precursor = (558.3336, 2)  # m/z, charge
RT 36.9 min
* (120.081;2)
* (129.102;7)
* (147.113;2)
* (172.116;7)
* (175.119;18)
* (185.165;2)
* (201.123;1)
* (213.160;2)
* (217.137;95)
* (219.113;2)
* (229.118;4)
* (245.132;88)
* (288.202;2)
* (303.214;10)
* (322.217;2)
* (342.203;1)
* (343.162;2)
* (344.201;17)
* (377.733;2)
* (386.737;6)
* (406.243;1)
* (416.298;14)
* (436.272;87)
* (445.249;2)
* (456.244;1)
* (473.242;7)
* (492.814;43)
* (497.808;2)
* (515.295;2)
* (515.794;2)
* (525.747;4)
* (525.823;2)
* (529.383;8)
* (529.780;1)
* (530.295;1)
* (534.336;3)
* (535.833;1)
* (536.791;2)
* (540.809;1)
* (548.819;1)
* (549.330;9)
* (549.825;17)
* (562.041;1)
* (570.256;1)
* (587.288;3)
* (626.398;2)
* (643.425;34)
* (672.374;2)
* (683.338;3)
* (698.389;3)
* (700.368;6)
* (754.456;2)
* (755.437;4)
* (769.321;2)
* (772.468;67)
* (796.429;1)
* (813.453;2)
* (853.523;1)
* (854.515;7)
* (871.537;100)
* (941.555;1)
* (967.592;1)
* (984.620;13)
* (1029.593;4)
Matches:
* MLVENILKR 0.99
PTMs: none
Elemental formula: C49H90N14O13S
Calculated monoisotopic mass: 1114.6533 Da
Precursor error: -0.5 ppm
Matched intensity: 93%
Backbone bonds with an ion: 8 of 8
Order taken from the database: none
Peaks accounted for:
y1: 175.12
internal LV-CO: 185.17
internal VE-CO: 201.12
internal LV: 213.16
a2: 217.14
internal VE: 229.12
b2: 245.13
y2: 303.21
y5 2+: 322.22
internal LVE: 342.20
internal VEN: 343.16
b3: 344.20
y6-H2O 2+: 377.73
y6 2+: 386.74
y3: 416.30
y7 2+: 436.27
a4: 445.25
internal LVEN: 456.24
b4: 473.24
y8 2+: 492.81
y4: 529.38
precursor-H2O 2+: 549.33
precursor-NH3 2+: 549.83
b5-NH3: 570.26
b5: 587.29
y5-NH3: 626.40
y5: 643.43
a6: 672.37
b6-NH3: 683.34
b6: 700.37
y6-H2O: 754.46
y6-NH3: 755.44
y6: 772.47
b7-NH3: 796.43
b7: 813.45
y7-H2O: 853.52
y7-NH3: 854.52
y7: 871.54
b8: 941.56
y8-NH3: 967.59
y8: 984.62

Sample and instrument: The sample: run type: standard. Fragmentation type: HCD. These are synthetic peptides, not a digest.